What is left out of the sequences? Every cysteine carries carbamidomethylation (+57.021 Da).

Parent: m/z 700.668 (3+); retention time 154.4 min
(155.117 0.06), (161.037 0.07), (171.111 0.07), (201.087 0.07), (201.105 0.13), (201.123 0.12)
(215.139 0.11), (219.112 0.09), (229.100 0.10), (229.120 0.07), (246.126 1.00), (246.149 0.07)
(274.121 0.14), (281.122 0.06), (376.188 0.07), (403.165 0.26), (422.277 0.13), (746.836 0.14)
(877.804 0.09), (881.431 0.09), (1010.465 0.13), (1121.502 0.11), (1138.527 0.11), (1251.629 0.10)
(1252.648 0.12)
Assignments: y3 +FKK at 422.277; y7 at 881.431; y8 +E at 1010.465; y9 +Q at 1138.527; y10 +I at 1251.629; b2 +CI at 274.121; b3 +E at 403.165; y9-NH3 at 1121.502; a2 at 246.126; int(AE) at 201.087; int(EV-CO) at 201.123; int(FA) at 219.112; int(EV) at 229.120; int(EVF) at 376.188
Sequence: CIEVFAEIQENTEDFKK
Certainty: good
Mods: only the fixed ones
Theoretical neutral mass: 2098.9881 Da
Bond coverage: 7 of 16
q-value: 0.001
Residues the ladder does not order: C1-I2, V4-E7, N11-D14, F15-K17

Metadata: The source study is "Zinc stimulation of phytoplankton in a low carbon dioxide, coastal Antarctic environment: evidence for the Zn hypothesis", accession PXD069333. The proteins were cleaved with trypsin. Note that the instrument was Orbitrap Fusion.